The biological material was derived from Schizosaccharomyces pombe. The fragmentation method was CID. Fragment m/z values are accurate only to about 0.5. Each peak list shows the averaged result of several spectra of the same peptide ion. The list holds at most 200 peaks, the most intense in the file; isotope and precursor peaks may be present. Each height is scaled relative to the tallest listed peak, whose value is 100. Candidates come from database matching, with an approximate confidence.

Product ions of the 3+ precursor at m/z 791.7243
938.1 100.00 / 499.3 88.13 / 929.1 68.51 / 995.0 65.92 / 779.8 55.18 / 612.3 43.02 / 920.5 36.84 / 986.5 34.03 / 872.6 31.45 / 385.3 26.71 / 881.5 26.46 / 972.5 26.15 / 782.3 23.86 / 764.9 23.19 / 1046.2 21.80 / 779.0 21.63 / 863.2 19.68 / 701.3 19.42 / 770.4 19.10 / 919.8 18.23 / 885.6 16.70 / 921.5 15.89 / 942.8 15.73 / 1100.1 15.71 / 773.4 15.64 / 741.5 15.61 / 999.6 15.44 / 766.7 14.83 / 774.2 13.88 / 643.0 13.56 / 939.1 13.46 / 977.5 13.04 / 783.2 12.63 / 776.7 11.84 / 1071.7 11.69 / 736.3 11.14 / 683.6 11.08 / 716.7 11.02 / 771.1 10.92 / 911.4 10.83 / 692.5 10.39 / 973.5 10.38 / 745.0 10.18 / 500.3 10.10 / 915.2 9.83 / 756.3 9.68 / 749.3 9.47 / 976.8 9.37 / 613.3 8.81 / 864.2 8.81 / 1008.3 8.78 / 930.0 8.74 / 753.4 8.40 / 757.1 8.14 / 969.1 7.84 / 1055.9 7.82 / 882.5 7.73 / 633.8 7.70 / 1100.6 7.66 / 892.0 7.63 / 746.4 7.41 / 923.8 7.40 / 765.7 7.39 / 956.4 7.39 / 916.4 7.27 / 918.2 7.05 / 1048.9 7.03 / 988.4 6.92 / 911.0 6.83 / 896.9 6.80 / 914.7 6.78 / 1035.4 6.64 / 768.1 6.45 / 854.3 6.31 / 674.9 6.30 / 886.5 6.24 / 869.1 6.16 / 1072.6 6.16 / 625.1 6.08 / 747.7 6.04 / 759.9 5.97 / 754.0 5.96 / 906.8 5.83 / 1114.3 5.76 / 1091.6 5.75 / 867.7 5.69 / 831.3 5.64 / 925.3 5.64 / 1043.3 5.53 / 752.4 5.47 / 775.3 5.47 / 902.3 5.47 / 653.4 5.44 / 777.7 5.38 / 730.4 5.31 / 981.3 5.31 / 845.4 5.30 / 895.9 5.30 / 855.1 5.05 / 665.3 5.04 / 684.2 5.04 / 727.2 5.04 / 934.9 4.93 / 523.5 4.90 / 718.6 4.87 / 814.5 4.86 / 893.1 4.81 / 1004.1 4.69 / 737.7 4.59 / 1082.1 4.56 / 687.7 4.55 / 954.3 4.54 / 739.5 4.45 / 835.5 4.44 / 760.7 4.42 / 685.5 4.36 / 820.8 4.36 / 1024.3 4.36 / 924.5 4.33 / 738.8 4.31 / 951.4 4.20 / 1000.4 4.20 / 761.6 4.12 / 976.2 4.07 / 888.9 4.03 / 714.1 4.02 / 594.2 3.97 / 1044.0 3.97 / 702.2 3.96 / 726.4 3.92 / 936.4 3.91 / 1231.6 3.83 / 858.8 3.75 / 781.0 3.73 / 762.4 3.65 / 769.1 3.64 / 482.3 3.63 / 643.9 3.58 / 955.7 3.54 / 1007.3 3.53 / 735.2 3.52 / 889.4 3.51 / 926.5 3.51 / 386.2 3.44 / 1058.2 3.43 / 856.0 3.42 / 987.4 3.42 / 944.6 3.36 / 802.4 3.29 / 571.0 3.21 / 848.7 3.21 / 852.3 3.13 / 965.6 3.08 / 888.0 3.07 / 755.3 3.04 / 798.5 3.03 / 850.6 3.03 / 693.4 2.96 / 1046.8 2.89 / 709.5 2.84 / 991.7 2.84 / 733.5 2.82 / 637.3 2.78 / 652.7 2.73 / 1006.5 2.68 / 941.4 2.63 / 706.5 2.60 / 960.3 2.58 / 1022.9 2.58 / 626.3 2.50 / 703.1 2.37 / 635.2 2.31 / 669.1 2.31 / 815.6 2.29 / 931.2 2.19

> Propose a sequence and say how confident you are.
1. SAHNNSTSPFSTAVSSWLNPLR (secure, 99%)

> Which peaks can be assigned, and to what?
385.3 y3, 499.3 y4, 612.3 y5, 798.5 y6, 885.6 y7, 972.5 y8, 1071.7 y9, 1231.6 b12, 701.3 b14^2+, 745.0 b15^2+, 881.5 b17^2+, 938.1 b18^2+, 995.0 b19^2+, 1100.1 b21^2+, 782.3 b8-NH3, 643.0 b13-H2O^2+, 692.5 b14-H2O^2+, 872.6 b17-H2O^2+, 929.1 b18-H2O^2+, 386.2 y3 M+1, 500.3 y4 M+1, 613.3 y5 M+1, 783.2 b8-NH3 M+1, 886.5 y7 M+1, 973.5 y8 M+1, 1072.6 y9 M+1

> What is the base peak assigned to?
The peak at m/z 938.1 belongs to b18^2+, i.e. the first 18 residues (SAHNNSTSPFSTAVSSWL), charge 2+.

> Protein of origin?
GTPase activating protein Gyp51 (gyp51, Q10496), residues 512 to 533.

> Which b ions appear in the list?
b12, b14, b15, b17, b18, b19 and b21.